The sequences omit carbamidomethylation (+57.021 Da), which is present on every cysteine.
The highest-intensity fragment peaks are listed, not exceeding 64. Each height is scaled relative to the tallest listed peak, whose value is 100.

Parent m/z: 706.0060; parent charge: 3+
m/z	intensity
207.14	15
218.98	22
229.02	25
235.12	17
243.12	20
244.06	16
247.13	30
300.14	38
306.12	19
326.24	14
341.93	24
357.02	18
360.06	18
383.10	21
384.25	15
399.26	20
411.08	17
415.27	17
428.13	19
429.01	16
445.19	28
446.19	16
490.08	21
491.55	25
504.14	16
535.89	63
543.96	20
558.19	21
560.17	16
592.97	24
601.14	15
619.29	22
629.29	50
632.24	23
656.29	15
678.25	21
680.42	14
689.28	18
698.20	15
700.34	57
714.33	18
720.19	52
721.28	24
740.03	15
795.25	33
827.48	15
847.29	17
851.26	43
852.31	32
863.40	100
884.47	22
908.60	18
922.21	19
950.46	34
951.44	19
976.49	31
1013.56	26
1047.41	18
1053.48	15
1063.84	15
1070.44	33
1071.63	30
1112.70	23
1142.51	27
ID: DMLEAYQAMLVMTELAMR
Conf.: very high
Mods: none
Formula: C90H150N22O28S4
Calculated mass: 2114.9873 Da
Intensity explained: 28%
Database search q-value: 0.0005
Protein: D-aminopeptidase (dppA, P26902)
Measured neutral mass: 2114.996 Da
Residues whose order the peaks leave open: D1-M2, E4-A5, Y6-A8, V11-M12, L15-A16, M17-R18
Fragment ions:
* 306.12 = y2
* 490.08 = y4
* 619.29 = y5
* 720.19 = y6
* 950.46 = y8
* 247.13 = b2
* 360.06 = b3
* 560.17 = b5
* 922.21 = b8
* 1053.48 = b9
* 601.14 = y5-H2O
* 229.02 = b2-H2O
* 218.98 = a2
* 851.26 = y7 or b7
* 700.34 = parent-H2O³⁺
* 721.28 = y6+i
* 951.44 = y8+i

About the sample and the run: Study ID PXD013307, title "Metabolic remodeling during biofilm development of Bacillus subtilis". Taxonomy: Bacillus subtilis subsp. subtilis NCIB 3610 = ATCC 6051 = DSM 10. Sample details: strain: NCIB 3610; material: pellicle biofilm cells; time: 28 h. Proteolysis was carried out with trypsin. Which fragmentation method? HCD. Fragment tolerance: 0.5 m/z.